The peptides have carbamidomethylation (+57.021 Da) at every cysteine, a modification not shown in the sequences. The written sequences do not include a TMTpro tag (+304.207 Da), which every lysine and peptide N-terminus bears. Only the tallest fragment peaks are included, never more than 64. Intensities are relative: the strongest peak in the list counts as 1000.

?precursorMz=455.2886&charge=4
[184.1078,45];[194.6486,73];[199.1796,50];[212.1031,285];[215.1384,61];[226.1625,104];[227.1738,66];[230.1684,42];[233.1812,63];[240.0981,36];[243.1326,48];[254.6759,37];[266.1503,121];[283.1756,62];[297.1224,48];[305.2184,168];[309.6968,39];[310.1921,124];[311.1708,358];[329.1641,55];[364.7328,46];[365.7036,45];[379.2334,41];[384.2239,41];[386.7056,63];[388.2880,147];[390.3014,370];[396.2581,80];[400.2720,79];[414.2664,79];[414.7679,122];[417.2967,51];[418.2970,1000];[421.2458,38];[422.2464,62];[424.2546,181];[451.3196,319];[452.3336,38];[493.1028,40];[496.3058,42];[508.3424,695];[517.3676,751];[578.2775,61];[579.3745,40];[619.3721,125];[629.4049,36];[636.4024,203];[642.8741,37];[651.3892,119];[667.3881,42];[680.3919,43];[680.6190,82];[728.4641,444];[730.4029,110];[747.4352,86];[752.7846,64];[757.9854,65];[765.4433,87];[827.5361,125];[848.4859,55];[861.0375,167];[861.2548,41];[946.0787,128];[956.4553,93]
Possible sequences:
1) IVPNVLLEQGK (confidence 99%)
Mods: only the fixed ones
Calculated monoisotopic mass: 1817.1272 Da
Precursor mass error: -1.0 ppm
Matched intensity: 68%
Stretches of unproven order: P3-N4
Ions assigned:
[184.1078,45] (PN-CO internal);[194.6486,73] (none);[199.1796,50] (LL-CO internal);[212.1031,285] (PN internal);[215.1384,61] (LE-CO internal);[226.1625,104] (y1++);[227.1738,66] (LL internal);[230.1684,42] (none);[233.1812,63] (none);[240.0981,36] (none);[243.1326,48] (LE internal);[254.6759,37] (y2++);[266.1503,121] (none);[283.1756,62] (none);[297.1224,48] (none);[305.2184,168] (none);[309.6968,39] (none);[310.1921,124] (y3-NH3++);[311.1708,358] (VPN internal);[329.1641,55] (none);[364.7328,46] (none);[365.7036,45] (none);[379.2334,41] (none);[384.2239,41] (none);[386.7056,63] (none);[388.2880,147] (none);[390.3014,370] (a1);[396.2581,80] (none);[400.2720,79] (none);[414.2664,79] (none);[414.7679,122] (none);[417.2967,51] (none);[418.2970,1000] (b1);[421.2458,38] (none);[422.2464,62] (none);[424.2546,181] (PNVL internal);[451.3196,319] (y1);[452.3336,38] (none);[493.1028,40] (none);[496.3058,42] (y6++);[508.3424,695] (y2);[517.3676,751] (b2);[578.2775,61] (none);[579.3745,40] (none);[619.3721,125] (y3-NH3);[629.4049,36] (none);[636.4024,203] (y3);[642.8741,37] (y9-NH3++);[651.3892,119] (y9++);[667.3881,42] (none);[680.3919,43] (none);[680.6190,82] (none);[728.4641,444] (b4);[730.4029,110] (none);[747.4352,86] (y4-H2O);[752.7846,64] (none);[757.9854,65] (none);[765.4433,87] (y4);[827.5361,125] (b5);[848.4859,55] (none);[861.0375,167] (none);[861.2548,41] (none);[946.0787,128] (none);[956.4553,93] (none)

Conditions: Species of origin: Homo sapiens. The digestion used trypsin. Tandem mass spectra were obtained on Orbitrap Astral by means of HCD fragmentation.